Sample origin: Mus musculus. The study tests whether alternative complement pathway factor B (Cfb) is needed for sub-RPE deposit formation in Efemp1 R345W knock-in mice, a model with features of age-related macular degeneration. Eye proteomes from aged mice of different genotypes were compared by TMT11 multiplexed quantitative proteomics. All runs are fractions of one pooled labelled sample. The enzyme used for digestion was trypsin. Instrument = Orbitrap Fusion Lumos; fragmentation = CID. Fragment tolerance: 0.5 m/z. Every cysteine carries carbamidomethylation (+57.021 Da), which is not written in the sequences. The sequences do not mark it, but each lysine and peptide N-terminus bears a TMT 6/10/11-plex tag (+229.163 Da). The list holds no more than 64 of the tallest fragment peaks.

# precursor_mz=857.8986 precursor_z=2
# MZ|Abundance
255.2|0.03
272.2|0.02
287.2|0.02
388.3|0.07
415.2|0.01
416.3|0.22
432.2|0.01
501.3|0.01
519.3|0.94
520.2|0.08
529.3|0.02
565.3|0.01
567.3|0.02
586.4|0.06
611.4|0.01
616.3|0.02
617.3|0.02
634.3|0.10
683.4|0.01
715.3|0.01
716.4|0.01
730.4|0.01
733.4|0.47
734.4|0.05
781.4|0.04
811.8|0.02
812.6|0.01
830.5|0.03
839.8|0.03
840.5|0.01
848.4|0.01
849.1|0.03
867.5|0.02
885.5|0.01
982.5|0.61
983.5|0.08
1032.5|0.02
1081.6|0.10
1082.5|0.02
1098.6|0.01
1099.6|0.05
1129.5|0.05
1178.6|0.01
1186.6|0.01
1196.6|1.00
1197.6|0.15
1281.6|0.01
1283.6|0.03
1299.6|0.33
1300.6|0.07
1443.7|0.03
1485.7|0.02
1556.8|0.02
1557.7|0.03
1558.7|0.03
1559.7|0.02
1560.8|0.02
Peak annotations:
y2-NH3: 255.2
y2: 272.2
b1: 287.2
a2: 388.3
b2: 416.3
y3: 432.2
y4: 519.3
y4 M+1: 520.2
b4: 586.4
y5-NH3: 617.3
y5: 634.3
b5: 683.4
y6: 733.4
y6 M+1: 734.4
y7-H2O: 830.5
p-H2O 2+: 849.1
b7: 867.5
b8: 982.5
b8 M+1: 983.5
b9: 1081.6
b9 M+1: 1082.5
y10: 1129.5
b10-H2O: 1178.6
b10: 1196.6
b10 M+1: 1197.6
b11: 1283.6
y12: 1299.6
y12 M+1: 1300.6
b12: 1443.7
Proposed peptide: GEP[Oxidation]GPP[Oxidation]ADVDSCPR
Chance of being right: 75%
Lower-ranked matches: none in contention
Observed mass: 1713.783 Da